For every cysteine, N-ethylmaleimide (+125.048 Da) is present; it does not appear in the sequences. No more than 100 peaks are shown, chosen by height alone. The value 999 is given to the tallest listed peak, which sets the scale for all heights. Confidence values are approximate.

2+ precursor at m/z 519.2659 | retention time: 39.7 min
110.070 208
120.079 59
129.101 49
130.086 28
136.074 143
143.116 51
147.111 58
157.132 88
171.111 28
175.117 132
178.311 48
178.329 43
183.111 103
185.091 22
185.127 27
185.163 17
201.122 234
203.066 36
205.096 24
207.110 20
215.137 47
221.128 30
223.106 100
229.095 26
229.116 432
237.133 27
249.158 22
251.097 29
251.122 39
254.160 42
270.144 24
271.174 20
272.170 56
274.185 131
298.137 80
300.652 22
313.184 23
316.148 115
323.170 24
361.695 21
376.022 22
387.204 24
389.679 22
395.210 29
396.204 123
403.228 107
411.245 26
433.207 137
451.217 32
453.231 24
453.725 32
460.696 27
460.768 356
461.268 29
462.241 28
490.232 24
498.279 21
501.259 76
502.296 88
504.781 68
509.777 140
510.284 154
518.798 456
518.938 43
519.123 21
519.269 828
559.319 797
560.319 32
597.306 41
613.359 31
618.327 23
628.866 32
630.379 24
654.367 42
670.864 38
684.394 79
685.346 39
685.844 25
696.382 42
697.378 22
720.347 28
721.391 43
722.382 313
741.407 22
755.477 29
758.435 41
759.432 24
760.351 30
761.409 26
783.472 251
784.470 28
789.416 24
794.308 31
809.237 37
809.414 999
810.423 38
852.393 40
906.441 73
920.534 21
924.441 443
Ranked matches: {"LDSYGVEVR": "confident, 99%"}
Modifications: none; Chemical formula: C45H72N12O16; Calculated mass: 1036.5189 Da; Measured neutral mass: 1036.517 Da; Residues the ladder does not order: none
Matched peaks: Y immonium (136.074), y(1) (175.117), a(2) (201.122), int(DS) (203.066), b(2) (229.116), y(2) (274.185), b(3)-H2O (298.137), b(3) (316.148), y(6)²⁺ (361.695), y(7)-H2O²⁺ (396.204), y(3) (403.228), y(8)-H2O²⁺ (453.725), y(4) (502.296), y(5) (559.319), y(5) iso1 (560.319), y(6) (722.382), y(7) (809.414), y(7) iso1 (810.423), y(8)-H2O (906.441), y(8) (924.441)

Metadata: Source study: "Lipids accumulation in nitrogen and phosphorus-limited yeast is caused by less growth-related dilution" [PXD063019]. The study's record names Yarrowia lipolytica and Rhodotorula toruloides. Sample conditions: strain: IFO0880; material: cells; method: label-free data-dependent acquisition, Orbitrap Fusion Lumos. The enzyme used for digestion was trypsin. The method of fragmentation was HCD.